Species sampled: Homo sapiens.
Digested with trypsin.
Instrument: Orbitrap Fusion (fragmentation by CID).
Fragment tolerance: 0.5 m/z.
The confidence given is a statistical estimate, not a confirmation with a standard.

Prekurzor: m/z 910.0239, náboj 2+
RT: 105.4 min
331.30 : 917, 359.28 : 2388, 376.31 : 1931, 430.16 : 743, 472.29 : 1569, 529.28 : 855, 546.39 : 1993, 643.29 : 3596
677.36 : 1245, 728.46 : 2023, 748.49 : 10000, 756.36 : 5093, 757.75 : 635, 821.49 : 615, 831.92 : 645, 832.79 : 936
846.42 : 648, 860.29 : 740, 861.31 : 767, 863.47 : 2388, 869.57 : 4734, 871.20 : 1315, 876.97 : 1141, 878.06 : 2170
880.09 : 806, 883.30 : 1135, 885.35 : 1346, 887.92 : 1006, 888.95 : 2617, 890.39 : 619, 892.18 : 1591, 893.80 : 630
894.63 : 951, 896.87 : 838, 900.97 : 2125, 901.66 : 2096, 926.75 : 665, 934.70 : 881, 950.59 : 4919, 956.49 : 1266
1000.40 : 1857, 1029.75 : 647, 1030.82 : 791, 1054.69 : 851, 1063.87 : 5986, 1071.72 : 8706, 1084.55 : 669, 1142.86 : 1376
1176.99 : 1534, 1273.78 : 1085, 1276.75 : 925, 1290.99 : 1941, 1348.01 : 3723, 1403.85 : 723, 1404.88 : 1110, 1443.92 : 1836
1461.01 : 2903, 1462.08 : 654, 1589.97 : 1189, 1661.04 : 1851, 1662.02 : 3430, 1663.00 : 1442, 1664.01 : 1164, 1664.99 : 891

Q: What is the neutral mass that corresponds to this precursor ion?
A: That works out to 1818.033 Da: (m/z − 1.00728) × 2.

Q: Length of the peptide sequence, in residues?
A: Its length is 12 residues.

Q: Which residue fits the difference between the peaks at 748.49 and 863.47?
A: Delta = 114.98; match: aspartate (D) (residue mass 115.03).

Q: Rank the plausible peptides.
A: (+229.16)-EIGNIISDAMK(+42.01)K(+229.16)
Chance of being right: 0.99

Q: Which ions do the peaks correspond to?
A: a1 331.30 | b1 359.28 | y1 376.31 | b2 472.29 | b3 529.28 | y2 546.39 | b4 643.29 | y3 677.36 | a5 728.46 | y4 748.49 | b5 756.36 | y5-NH3 846.42 | y5 863.47 | b6 869.57 | prec-H2O++ 900.97 | y6 950.59 | b7 956.49 | b8-NH3 1054.69 | y7 1063.87 | b8 1071.72 | b9 1142.86 | b10 1273.78 | y9 1290.99 | y10 1348.01 | b11 1443.92 | y11 1461.01 | y11 iso1 1462.08

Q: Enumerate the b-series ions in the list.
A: b1, b2, b3, b4, b5, b6, b7, b8, b9, b10 and b11.

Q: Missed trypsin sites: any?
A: No.

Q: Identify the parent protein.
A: 60 kDa heat shock protein, mitochondrial (HSPD1, P10809), residues 181 to 192.